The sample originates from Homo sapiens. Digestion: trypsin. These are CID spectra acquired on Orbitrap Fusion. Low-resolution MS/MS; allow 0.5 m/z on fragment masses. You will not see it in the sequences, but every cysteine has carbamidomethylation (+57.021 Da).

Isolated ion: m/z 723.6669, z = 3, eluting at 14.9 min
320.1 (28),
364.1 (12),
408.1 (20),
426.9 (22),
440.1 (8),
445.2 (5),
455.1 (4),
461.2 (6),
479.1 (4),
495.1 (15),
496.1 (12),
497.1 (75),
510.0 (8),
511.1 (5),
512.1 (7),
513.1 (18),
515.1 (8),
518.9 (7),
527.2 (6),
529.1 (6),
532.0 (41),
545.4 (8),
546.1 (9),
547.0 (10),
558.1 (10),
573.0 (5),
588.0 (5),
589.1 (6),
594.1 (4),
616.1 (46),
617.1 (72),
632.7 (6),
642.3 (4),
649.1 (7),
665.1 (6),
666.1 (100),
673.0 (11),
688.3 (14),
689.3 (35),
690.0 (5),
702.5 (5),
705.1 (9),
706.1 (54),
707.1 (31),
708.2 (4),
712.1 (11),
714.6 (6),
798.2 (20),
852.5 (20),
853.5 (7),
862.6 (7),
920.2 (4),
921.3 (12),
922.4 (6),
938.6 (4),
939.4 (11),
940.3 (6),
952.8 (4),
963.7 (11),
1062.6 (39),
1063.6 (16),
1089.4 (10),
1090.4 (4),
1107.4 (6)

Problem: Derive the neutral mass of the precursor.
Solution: Applying (m/z − 1.00728) × 3 yields 2167.979 Da.

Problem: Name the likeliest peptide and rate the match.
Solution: QDSDEYSNPAPLPLDQHSR [99%]

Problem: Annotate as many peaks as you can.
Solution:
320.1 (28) ?,
364.1 (12) ?,
408.1 (20) ?,
426.9 (22) y7^2,
440.1 (8) ?,
445.2 (5) ?,
455.1 (4) ?,
461.2 (6) ?,
479.1 (4) ?,
495.1 (15) ?,
496.1 (12) ?,
497.1 (75) ?,
510.0 (8) ?,
511.1 (5) ?,
512.1 (7) ?,
513.1 (18) ?,
515.1 (8) ?,
518.9 (7) b9^2,
527.2 (6) y4,
529.1 (6) ?,
532.0 (41) y9^2,
545.4 (8) ?,
546.1 (9) ?,
547.0 (10) ?,
558.1 (10) ?,
573.0 (5) ?,
588.0 (5) ?,
589.1 (6) ?,
594.1 (4) ?,
616.1 (46) y11^2,
617.1 (72) ?,
632.7 (6) ?,
642.3 (4) y5,
649.1 (7) ?,
665.1 (6) ?,
666.1 (100) ?,
673.0 (11) y12^2,
688.3 (14) ?,
689.3 (35) ?,
690.0 (5) ?,
702.5 (5) ?,
705.1 (9) ?,
706.1 (54) ?,
707.1 (31) ?,
708.2 (4) ?,
712.1 (11) ?,
714.6 (6) ?,
798.2 (20) y14^2,
852.5 (20) y7,
853.5 (7) y7 M+1,
862.6 (7) y15^2,
920.2 (4) y16^2,
921.3 (12) b8-H2O,
922.4 (6) ?,
938.6 (4) ?,
939.4 (11) b8,
940.3 (6) b8 M+1,
952.8 (4) ?,
963.7 (11) y17^2,
1062.6 (39) y9,
1063.6 (16) y9 M+1,
1089.4 (10) b10-H2O,
1090.4 (4) b10-H2O M+1,
1107.4 (6) b10

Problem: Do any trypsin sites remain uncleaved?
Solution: Count: 0.